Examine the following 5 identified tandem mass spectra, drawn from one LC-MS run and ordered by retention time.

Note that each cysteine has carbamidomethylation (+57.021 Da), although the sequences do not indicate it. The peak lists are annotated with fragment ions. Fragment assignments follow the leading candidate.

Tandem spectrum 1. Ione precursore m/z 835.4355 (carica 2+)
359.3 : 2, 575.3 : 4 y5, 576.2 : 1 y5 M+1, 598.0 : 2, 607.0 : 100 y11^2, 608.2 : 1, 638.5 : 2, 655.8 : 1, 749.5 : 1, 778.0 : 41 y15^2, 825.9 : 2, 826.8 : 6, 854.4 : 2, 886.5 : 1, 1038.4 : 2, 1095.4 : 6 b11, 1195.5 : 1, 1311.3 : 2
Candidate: DGGIDPVIGRDSEIAR
How sure: fairly high, 90%
Alternatives: none found

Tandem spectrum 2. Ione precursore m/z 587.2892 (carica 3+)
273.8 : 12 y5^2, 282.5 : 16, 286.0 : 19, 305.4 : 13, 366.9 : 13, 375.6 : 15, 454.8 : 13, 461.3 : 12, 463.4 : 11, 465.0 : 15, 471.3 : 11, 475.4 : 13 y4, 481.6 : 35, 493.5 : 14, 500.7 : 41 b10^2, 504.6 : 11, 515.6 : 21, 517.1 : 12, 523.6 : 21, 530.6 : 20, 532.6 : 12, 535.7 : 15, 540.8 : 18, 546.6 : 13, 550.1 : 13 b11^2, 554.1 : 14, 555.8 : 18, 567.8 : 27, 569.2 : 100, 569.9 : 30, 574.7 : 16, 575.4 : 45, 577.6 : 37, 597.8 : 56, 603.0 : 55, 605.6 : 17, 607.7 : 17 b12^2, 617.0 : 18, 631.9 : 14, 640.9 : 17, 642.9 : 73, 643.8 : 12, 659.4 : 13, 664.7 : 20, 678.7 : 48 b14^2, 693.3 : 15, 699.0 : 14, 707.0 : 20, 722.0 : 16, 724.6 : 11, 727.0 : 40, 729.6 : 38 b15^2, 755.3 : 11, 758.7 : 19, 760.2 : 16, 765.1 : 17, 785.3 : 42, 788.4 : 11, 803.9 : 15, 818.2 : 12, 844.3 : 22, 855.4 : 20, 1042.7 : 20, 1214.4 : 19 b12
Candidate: ATEDAELQAAVDAATQR
How sure: fairly high, 90%
Alternatives: none found

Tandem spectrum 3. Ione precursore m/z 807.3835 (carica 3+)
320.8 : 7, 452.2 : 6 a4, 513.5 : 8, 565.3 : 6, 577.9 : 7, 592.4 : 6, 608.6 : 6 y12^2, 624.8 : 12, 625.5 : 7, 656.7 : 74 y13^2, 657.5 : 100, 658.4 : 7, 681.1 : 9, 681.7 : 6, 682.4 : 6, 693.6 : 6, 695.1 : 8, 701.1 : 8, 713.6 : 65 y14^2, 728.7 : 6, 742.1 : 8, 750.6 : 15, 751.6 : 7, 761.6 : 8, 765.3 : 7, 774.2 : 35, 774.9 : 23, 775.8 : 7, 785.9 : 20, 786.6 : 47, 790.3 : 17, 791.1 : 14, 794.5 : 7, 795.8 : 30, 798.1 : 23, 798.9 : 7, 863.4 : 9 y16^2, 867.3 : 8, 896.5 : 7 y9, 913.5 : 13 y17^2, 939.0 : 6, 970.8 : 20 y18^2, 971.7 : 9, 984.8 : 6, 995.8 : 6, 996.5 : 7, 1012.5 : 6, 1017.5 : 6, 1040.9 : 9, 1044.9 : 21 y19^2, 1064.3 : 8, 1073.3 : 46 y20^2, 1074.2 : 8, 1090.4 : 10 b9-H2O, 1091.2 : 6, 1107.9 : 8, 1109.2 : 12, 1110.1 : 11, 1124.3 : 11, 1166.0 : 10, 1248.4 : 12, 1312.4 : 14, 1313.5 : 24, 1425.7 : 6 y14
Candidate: M(ox)QGFDTLWLPGM(ox)DHAGIATQAK
How sure: fairly high, 90%
Alternatives: none found

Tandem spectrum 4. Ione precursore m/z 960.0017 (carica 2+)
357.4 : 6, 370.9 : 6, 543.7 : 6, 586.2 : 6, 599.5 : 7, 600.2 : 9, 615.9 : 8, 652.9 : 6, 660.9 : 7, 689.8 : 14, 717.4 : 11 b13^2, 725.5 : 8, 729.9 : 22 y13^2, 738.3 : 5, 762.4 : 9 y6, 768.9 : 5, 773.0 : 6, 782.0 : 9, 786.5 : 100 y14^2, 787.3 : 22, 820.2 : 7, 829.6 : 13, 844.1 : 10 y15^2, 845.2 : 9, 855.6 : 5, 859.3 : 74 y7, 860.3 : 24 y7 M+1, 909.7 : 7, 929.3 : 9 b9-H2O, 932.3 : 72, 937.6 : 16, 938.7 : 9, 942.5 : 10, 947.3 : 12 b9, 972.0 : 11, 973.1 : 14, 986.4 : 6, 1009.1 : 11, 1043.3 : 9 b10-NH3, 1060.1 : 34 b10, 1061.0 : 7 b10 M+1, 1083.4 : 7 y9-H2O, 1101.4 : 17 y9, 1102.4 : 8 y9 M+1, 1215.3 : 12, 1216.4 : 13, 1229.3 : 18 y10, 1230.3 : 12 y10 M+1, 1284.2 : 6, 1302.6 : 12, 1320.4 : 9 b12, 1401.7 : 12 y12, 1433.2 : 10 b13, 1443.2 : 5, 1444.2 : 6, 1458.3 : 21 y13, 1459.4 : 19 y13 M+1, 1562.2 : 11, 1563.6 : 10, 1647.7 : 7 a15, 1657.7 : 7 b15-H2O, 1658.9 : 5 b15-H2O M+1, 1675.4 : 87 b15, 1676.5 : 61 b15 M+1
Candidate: TMDIGGDKELPYLELPK
How sure: high, 99%
Alternatives: none found

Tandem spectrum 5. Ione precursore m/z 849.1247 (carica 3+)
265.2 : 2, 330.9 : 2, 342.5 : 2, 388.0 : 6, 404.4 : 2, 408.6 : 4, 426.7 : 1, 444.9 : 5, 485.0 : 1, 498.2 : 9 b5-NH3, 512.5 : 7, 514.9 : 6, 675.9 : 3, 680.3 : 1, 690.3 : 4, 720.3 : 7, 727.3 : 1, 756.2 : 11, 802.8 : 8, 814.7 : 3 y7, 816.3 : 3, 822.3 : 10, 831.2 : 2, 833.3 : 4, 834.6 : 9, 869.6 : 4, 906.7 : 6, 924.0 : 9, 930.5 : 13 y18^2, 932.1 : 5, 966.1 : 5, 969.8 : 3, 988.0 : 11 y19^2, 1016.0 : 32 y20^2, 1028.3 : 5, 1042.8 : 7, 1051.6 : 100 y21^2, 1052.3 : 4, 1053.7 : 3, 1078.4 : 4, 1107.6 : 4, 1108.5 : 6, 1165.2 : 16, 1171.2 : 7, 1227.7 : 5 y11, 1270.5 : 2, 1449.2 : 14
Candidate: TNDIAGDGTTTATVLTQAIVREGLK
How sure: fairly high, 90%
Alternatives: none found

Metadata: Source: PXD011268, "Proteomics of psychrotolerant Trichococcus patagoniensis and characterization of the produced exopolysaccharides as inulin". Sample source (organism): Trichococcus patagoniensis. Cells lysed by French press; 40 µg protein run briefly on SDS gel, Coomassie stained, reduced and carbamidomethylated, cut into 4 slices, in-gel trypsin digestion; nanoLC–LTQ-Orbitrap XL MS/MS. Conditions of this sample: strain: DSM 18806T; material: cells; treatment: growth at 30 °C; extract: French press lysate, in-gel tryptic digest; fraction: gel slice a. Peptides were generated by digestion with trypsin. Fragmented by CID. Fragment masses are of low resolution, good to about 0.5 m/z.